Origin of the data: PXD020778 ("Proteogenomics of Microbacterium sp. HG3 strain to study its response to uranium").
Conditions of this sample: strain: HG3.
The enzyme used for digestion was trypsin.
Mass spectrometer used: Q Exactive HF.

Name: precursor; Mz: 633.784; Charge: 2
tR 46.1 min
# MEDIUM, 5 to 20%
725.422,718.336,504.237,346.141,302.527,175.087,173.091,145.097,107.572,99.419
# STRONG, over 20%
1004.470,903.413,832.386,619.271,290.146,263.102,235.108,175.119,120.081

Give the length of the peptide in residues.
Its length is 11 residues.

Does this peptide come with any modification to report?
No.

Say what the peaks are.
| m/z | ion |
|---|---|
| 120.081 | immonium F |
| 145.097 | internal TA-CO |
| 173.091 | internal TA |
| 175.119 | y1 |
| 235.108 | a2 |
| 263.102 | b2 |
| 290.146 | y2 |
| 346.141 | b3-H2O |
| 504.237 | y4 |
| 619.271 | y5 |
| 718.336 | y6 |
| 832.386 | y7 |
| 903.413 | y8 |
| 1004.470 | y9 |

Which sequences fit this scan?
DFTANVDVDDR [0.99]

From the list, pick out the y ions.
y1, y2, y4, y5, y6, y7, y8 and y9.